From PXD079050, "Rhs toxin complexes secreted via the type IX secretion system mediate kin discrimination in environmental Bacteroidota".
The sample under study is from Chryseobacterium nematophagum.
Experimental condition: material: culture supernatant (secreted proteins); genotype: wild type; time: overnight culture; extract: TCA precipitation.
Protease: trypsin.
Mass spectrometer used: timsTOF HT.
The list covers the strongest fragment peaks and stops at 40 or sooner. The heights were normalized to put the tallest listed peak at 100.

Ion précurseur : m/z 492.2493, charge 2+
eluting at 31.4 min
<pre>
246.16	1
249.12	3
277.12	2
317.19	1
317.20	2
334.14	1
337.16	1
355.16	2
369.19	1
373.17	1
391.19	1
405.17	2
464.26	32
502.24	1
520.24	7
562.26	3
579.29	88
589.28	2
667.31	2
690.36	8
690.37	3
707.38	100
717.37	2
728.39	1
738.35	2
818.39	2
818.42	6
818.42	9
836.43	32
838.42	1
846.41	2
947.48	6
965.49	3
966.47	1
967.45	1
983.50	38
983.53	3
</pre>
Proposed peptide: FEKDFAAR (0.99)
Modified residues: none | Formula: C45H66N12O13 | Calculated mass: 982.4872 Da | Precursor error: -3.2 ppm | Intensity explained: 89% | Bond coverage: 6 of 7 | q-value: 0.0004
Fragment assignments:
<pre>
246.16	1 <y2>
249.12	3 <a2>
277.12	2 <b2>
317.19	1 <none>
317.20	2 <y3>
334.14	1 <int(DFA)>
337.16	1 <none>
355.16	2 <int(EKD-H2O)>
369.19	1 <none>
373.17	1 <int(EKD)>
391.19	1 <none>
405.17	2 <none>
464.26	32 <y4>
502.24	1 <b4-H2O>
520.24	7 <b4>
562.26	3 <y5-NH3>
579.29	88 <y5>
589.28	2 <none>
667.31	2 <b5>
690.36	8 <y6-NH3>
690.37	3 <none>
707.38	100 <y6>
717.37	2 <none>
728.39	1 <none>
738.35	2 <b6>
818.39	2 <none>
818.42	6 <y7-H2O>
818.42	9 <none>
836.43	32 <y7>
838.42	1 <none>
846.41	2 <none>
947.48	6 <none>
965.49	3 <none>
966.47	1 <none>
967.45	1 <none>
983.50	38 <precursor>
983.53	3 <none>
</pre>